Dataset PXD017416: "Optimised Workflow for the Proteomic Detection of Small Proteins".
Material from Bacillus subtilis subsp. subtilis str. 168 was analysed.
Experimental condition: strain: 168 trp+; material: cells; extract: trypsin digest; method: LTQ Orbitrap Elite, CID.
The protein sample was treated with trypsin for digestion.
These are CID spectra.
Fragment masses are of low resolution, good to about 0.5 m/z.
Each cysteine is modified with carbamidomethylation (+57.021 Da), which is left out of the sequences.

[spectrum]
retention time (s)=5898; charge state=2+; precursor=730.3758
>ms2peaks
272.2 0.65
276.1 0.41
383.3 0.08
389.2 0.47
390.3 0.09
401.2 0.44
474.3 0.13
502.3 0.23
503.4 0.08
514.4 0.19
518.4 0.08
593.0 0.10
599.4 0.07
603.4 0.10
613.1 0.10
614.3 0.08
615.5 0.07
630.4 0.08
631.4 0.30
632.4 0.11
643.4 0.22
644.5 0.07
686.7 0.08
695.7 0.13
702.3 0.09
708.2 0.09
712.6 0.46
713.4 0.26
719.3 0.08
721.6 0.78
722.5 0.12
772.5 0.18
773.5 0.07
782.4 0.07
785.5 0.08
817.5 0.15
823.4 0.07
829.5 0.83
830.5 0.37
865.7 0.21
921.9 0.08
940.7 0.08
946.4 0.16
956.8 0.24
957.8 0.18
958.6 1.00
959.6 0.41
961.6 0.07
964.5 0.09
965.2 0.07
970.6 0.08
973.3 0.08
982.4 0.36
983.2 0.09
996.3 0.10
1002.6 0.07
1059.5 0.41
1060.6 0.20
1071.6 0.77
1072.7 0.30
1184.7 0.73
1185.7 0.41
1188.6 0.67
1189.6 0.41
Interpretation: FQLLEGEELEPR [99%]
Modified residues: none; Molecular formula: C65H102N16O22; Precursor mass error: +1.1 ppm; Explained intensity: 76%; Bond coverage: 9 of 11; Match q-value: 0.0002; Protein: Plipastatin synthase subunit A (ppsA, P39845); Location: 61-72; Observed mass: 1458.737 Da
Fragment assignments: 272.2 -> y2, 276.1 -> b2, 383.3 -> y3-H2O, 389.2 -> b3, 390.3 -> b3 iso1, 401.2 -> y3, 474.3 -> a4, 502.3 -> b4, 503.4 -> b4 iso1, 514.4 -> y4, 593.0 -> y10++, 603.4 -> a5, 614.3 -> b5-NH3, 631.4 -> b5, 632.4 -> b5 iso1, 643.4 -> y5, 644.5 -> y5 iso1, 721.6 -> parent-H2O++, 772.5 -> y6, 773.5 -> y6 iso1, 817.5 -> b7, 829.5 -> y7, 830.5 -> y7 iso1, 946.4 -> b8, 958.6 -> y8, 959.6 -> y8 iso1, 1059.5 -> b9, 1060.6 -> b9 iso1, 1071.6 -> y9, 1072.7 -> y9 iso1, 1184.7 -> y10, 1185.7 -> y10 iso1, 1188.6 -> b10, 1189.6 -> b10 iso1